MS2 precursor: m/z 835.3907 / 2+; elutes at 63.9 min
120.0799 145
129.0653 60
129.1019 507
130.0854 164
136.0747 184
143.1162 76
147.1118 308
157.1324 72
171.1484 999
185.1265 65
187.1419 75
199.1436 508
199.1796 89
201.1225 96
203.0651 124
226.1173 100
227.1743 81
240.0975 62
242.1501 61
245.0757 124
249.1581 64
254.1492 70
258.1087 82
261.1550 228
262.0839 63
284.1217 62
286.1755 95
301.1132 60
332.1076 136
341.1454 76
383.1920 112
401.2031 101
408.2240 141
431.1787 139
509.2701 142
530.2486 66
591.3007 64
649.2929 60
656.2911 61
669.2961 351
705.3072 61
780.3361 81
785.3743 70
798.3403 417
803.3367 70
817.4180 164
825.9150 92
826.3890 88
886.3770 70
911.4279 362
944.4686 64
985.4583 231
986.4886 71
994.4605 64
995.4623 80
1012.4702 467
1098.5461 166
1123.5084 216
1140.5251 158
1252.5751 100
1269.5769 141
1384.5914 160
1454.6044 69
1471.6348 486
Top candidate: VVSDEQTIEC[+57.0215]TFNK
ID confidence: almost certain
Lower-ranked matches: -
Modified residues: carbamidomethylation on C10
Mass error: +0.2 ppm
Intensity explained: 74%
Bonds covered: 12 of 13
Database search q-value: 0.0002
Neutral mass: 1668.767 Da
Order taken from the database: none
Assigned peaks: 120.0799: imm(F), 129.1019: y1-H2O, 130.0854: y1-NH3, 147.1118: y1, 171.1484: a2, 199.1436: b2, 203.0651: int. SD, 240.0975: int. EQ-H2O, 245.0757: int. DE, 258.1087: int. EQ, 261.1550: y2, 262.0839: int. C[+57.0215]T, 286.1755: b3, 332.1076: int. SDE, 383.1920: b4-H2O, 401.2031: b4, 408.2240: y3, 431.1787: int. VSDE, 509.2701: y4, 530.2486: b5, 669.2961: y5, 780.3361: y6-H2O, 798.3403: y6, 826.3890: precursor-H2O++, 911.4279: y7, 994.4605: y8-H2O, 995.4623: y8-NH3, 1012.4702: y8, 1123.5084: y9-NH3, 1140.5251: y9, 1269.5769: y10, 1384.5914: y11, 1454.6044: y12-NH3, 1471.6348: y12

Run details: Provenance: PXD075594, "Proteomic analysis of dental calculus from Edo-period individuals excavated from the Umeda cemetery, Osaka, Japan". Digestion protease: trypsin. MS2 spectra: HCD, acquired on Q Exactive Plus.